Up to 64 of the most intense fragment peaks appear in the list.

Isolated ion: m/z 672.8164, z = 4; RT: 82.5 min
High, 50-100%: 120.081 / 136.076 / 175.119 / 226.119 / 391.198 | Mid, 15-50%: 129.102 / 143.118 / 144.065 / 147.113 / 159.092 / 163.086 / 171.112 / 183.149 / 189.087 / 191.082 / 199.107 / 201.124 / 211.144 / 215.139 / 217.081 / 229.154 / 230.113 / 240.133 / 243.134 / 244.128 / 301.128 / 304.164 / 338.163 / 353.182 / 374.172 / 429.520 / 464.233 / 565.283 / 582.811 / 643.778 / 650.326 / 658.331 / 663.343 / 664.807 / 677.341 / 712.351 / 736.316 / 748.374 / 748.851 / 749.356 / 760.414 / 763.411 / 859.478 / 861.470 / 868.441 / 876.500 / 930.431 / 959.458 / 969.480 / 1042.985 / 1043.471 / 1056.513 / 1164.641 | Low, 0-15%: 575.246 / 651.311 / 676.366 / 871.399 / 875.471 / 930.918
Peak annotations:
immonium F 120.081
immonium Y 136.076
a1 163.086
y1 175.119
b1 191.082
b2 304.164
y5^2+ 338.163
y10^3+ 429.520
y9^2+ 575.246
y10^2+ 643.778
y12^2+ 748.851
y12^2+ iso1 749.356
y18^2+ 1042.985
Top candidate: [+43.0058]-FIYHPEAGYAPIHEVMDDRNDR
Posterior probability: 0.40
Neutral mass: 2687.236 Da

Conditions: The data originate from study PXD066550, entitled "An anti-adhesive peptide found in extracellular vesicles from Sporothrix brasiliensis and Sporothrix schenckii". Taxon: Sporothrix sp. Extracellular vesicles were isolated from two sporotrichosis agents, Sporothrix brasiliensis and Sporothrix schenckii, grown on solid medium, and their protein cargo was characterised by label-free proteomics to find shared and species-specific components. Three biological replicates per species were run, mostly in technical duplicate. Digestion of the proteins employed trypsin. The instrument was Orbitrap Exploris 480, and the fragmentation method was HCD.